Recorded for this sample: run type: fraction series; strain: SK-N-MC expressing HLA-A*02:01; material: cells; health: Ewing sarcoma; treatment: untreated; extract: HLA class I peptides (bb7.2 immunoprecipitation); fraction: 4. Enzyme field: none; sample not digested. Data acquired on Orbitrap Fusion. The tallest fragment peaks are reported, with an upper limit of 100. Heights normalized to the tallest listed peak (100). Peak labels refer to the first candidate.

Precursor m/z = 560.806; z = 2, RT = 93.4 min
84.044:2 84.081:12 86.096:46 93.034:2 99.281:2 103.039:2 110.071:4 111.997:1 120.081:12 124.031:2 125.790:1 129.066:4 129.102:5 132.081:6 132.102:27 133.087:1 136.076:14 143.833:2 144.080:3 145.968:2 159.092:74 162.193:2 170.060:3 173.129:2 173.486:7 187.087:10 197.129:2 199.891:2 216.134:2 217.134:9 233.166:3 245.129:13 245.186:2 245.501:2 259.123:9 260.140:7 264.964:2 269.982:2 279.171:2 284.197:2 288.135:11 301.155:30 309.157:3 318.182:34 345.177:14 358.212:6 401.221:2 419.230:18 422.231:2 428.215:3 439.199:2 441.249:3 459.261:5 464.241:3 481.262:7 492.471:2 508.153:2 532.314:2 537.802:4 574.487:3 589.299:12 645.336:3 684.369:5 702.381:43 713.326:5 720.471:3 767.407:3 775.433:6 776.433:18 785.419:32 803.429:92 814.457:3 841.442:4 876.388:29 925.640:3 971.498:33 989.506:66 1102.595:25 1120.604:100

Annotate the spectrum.
y(1) 132.102 | y(2) 318.182 | y(3) 419.230 | y(4) 532.314 | y(6) 776.433 | b(2) 216.134 | b(3) 345.177 | b(5) 589.299 | b(6) 702.381 | b(7) 803.429 | b(8) 989.506 | y(3)-H2O 401.221 | b(6)-H2O 684.369 | b(7)-H2O 785.419 | b(8)-H2O 971.498 | a(7) 775.433 | parent 1120.604 | internal PF-CO 217.134 | internal PF 245.129 | internal TW-CO 260.140 | internal TW 288.135 | internal PFL 358.212 | internal PFLT 459.261 | internal PFLTW 645.336 | Imm-E-H2O 84.044 | Imm-K-NH3 84.081 | Imm-L/I 86.096 | Imm-F 120.081 | Imm-W 159.092

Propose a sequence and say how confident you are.
KSEPFLTWL
Estimated probability: 99%